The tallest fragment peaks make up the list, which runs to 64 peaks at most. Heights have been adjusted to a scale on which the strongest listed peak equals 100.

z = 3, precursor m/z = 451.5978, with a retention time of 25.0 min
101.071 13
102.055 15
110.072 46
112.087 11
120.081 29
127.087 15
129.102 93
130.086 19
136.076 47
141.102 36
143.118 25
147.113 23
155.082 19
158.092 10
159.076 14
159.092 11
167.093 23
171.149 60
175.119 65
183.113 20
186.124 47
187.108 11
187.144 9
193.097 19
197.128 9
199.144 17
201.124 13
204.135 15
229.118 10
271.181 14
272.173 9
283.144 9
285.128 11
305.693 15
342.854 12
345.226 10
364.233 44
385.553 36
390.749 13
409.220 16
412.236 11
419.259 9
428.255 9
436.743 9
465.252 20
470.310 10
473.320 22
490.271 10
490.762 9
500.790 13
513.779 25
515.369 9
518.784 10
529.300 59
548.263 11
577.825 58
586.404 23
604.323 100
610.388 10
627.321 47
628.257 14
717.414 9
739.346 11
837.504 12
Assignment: VVPGYGH[Carbamidomethyl]AVLRK
Probability: 0.90
Molecular formula: C62H101N19O15
Monoisotopic mass: 1351.7725 Da
Peak annotations: 147.113: y1; 515.369: y4; 586.404: y5; 390.749: y6++; 837.504: y7; 419.259: y7++; 500.790: y8++; 529.300: y9++; 577.825: y10++; 385.553: y10+++; 199.144: b2; 129.102: y1-H2O; 130.086: y1-NH3; 171.149: a2; 110.072: imm. H; 112.087: imm. R-NH3; 136.076: imm. Y

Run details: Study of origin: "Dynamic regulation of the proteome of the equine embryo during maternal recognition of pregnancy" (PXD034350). The sample is from Equus caballus. The sample: material: embryo (conceptus). Proteins were digested with trypsin. Fragmentation by HCD; spectra measured on Q Exactive HF.